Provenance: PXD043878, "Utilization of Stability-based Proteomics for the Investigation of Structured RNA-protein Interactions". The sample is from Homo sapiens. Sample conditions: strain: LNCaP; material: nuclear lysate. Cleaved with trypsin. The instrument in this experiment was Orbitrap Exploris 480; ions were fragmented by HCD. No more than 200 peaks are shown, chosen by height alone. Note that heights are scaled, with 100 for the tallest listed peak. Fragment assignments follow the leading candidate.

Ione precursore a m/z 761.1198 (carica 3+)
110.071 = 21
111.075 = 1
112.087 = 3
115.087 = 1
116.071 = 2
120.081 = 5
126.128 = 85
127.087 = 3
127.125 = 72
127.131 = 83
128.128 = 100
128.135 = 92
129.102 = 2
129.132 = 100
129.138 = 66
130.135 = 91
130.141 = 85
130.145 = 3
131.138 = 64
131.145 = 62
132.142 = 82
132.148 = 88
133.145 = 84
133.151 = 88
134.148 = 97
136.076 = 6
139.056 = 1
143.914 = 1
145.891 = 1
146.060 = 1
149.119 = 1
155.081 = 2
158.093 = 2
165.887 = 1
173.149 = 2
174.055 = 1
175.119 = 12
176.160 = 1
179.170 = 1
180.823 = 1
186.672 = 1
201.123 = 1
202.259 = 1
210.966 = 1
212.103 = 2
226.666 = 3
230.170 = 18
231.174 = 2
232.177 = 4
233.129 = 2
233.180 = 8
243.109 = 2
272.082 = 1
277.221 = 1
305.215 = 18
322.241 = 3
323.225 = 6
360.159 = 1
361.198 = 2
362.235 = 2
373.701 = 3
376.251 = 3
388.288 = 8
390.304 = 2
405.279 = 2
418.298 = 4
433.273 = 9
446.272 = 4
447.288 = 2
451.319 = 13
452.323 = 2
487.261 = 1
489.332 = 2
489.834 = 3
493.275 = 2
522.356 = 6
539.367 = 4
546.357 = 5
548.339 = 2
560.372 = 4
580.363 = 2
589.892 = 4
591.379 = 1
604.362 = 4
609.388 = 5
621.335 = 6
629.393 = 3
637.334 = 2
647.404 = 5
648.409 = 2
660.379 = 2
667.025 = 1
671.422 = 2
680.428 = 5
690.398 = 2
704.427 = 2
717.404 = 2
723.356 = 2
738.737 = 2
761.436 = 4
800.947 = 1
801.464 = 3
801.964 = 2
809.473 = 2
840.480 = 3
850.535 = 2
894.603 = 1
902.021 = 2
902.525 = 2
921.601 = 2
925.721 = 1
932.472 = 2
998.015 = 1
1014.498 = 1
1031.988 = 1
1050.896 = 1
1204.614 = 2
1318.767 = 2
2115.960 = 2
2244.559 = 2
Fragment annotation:
- y1 +K[TMTpro], 451.319
- y2 +A, 522.356
- y3 +S, 609.388
- y4 +A, 680.428
- y5 +E, 809.473
- y8 +TYM, 1204.614
- b1 +[TMTpro]-Q, 433.273
- b2 +L, 546.357
- b3^2 +K[TMTpro], 489.834
- b4^2 +V, 539.367
- b5^2 +T, 589.892
- b6^2 +Y, 671.422
- b8^2 +ME, 801.464
- y3-18, 591.379
- a1, 405.279
- imm. Y, 136.076
- intact tag, 305.215
- tag reporter, 126.128
- tag reporter, 127.125
- tag reporter, 127.131
- tag reporter, 128.128
- tag reporter, 128.135
- tag reporter, 129.132
- tag reporter, 129.138
- tag reporter, 130.135
- tag reporter, 130.141
- tag reporter, 130.145
- tag reporter, 131.138
- tag reporter, 131.145
- tag reporter, 132.142
- tag reporter, 132.148
- tag reporter, 133.145
- tag reporter, 133.151
- tag reporter, 134.148
- y1 M+1, 452.323
- b8^2 M+1, 801.964
Leading candidate: [TMTpro]-QLK[TMTpro]VTYMEASAK[TMTpro] (very strong)
Monoisotopic mass: 2280.3333 Da
Explained intensity: 86%
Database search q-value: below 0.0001
Source protein: Ras-related protein R-Ras2 (RRAS2, P62070)
Location: 148-159
Observed mass: 2280.338 Da